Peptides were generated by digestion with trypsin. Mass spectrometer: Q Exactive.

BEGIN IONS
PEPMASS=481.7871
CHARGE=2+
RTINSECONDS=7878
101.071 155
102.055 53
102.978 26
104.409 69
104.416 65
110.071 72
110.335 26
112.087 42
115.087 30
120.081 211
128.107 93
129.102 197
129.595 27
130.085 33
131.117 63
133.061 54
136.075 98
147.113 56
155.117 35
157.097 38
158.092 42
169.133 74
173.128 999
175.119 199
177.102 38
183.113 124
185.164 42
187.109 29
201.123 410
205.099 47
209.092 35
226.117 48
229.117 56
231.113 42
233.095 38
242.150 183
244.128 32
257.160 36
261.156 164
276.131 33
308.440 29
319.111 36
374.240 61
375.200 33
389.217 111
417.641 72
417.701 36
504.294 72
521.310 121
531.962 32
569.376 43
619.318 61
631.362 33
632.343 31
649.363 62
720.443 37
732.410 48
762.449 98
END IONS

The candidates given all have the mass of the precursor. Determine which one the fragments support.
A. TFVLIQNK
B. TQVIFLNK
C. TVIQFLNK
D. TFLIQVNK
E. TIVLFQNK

Candidate C.

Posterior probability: 0.99
Ions assigned: 101.071 (immonium Q), 120.081 (immonium F), 129.102 (y1-H2O), 130.085 (y1-NH3), 147.113 (y1), 173.128 (a2), 183.113 (b2-H2O), 201.123 (b2), 242.150 (int IQ), 244.128 (y2-NH3), 261.156 (y2), 374.240 (y3), 375.200 (int FLN), 389.217 (int IQF), 521.310 (y4), 632.343 (y5-NH3), 649.363 (y5), 762.449 (y6)